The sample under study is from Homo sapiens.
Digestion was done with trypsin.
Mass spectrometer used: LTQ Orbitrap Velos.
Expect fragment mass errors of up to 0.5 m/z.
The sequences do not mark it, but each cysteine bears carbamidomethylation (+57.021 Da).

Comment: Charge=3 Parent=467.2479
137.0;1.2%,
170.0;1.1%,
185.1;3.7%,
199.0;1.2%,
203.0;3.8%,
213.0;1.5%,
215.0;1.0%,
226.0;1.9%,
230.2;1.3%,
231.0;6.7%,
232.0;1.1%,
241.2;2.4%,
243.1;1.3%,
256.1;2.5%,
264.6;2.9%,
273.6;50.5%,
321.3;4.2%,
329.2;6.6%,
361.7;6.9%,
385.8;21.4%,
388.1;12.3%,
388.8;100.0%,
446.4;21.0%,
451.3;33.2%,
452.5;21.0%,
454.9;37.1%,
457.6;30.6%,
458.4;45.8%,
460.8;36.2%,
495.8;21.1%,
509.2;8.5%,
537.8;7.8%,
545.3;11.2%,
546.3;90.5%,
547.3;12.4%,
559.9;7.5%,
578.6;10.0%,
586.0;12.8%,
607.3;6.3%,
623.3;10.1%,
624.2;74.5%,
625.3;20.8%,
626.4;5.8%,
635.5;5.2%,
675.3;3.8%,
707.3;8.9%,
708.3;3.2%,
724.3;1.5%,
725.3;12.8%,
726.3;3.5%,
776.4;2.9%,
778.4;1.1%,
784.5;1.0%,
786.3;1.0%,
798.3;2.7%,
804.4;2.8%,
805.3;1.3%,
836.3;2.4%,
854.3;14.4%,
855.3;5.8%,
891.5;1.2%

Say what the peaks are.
{"y1": 185.1, "y4++": 273.6, "y2": 321.3, "y5-H2O++": 329.2, "y6++": 388.8, "y7++": 446.4, "y8++": 495.8, "b4": 509.2, "y4": 546.3, "y4 iso1": 547.3, "b5": 624.2, "b5 iso1": 625.3, "y5": 675.3, "b6-H2O": 707.3, "b6": 725.3, "b6 iso1": 726.3, "y6": 776.4, "b7-H2O": 836.3, "b7": 854.3, "b7 iso1": 855.3, "y7": 891.5}

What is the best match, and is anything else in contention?
* R(+10)QDVDTEPQK(+8)R(+10) (confidence 99%)

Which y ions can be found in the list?
y1, y2, y4, y5, y6, y7 and y8.